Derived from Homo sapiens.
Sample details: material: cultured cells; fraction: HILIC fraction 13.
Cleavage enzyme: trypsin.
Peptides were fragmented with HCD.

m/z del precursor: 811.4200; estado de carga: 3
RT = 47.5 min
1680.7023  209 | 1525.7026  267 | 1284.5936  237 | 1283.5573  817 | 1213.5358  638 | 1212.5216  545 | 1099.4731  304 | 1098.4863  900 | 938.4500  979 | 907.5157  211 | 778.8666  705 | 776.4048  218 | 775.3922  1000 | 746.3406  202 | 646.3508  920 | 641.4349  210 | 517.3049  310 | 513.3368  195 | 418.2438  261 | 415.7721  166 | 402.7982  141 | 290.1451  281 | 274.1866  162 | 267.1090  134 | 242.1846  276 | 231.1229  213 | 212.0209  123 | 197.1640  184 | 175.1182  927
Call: KLTGIKHELQANC(+57.02)YEEVKDR isolated at M+1, probability 90%
PTMs: carbamidomethylation on C13 | Monoisotopic mass: 2430.2325 Da | Share of listed intensity explained: 66% | Measured neutral mass: 2431.238 Da (M+1 peak) | Residues whose order the peaks leave open: K1-L2, T3-I5, H7-Q10
Peak assignments:
175.1182 y(1)
242.1846 b(2)
267.1090 int(HE)
290.1451 y(2)
418.2438 y(3)
513.3368 b(5)
517.3049 y(4)
641.4349 b(6)
646.3508 y(5)
775.3922 y(6)
938.4500 y(7)
1098.4863 y(8)
1212.5216 y(9)
1283.5573 y(10)